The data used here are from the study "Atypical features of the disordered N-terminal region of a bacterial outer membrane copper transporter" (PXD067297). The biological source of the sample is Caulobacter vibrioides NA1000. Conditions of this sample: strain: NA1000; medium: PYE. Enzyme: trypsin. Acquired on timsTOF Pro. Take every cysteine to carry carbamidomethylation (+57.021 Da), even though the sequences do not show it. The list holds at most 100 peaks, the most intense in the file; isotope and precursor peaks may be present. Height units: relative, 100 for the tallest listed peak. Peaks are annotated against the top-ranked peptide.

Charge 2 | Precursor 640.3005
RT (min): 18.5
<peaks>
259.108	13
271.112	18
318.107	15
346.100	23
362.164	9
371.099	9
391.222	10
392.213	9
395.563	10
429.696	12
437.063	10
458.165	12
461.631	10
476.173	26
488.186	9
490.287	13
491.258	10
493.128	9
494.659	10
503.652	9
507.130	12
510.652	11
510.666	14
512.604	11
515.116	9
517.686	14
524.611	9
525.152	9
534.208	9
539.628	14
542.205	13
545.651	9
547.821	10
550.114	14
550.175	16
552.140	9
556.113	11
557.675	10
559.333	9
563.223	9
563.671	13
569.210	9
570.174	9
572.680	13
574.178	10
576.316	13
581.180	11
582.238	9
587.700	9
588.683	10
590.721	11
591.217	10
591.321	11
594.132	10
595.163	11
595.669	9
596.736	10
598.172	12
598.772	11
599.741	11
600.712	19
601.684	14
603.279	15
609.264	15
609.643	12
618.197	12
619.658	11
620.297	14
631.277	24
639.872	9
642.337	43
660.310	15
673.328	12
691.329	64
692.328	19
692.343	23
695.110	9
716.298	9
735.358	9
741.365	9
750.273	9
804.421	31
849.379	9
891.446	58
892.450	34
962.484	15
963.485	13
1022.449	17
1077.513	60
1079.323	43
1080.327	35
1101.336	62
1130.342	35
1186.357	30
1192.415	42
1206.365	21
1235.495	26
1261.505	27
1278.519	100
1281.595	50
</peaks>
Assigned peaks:
ion	m/z
y5	491.26
y6 +E	620.30
y7 +A	691.33
y8 +I	804.42
y9 +S	891.45
y10 +A	962.48
y11 +D	1077.51
b3 +AMD	318.11
b5 +AS	476.17
b7 +IA	660.31
y6-17	603.28
y7-18	673.33
b5-18	458.17
y7+i	692.33
y9+i	892.45
y10+i	963.49
Assignment: AMDASIAETGSAR
Certainty: secure, 99%
Could also be: none found
Mods: none
Chemical formula: C50H86N16O21S
Calculated monoisotopic mass: 1278.5874 Da
Bond coverage: 7 of 12
Observed mass: 1278.586 Da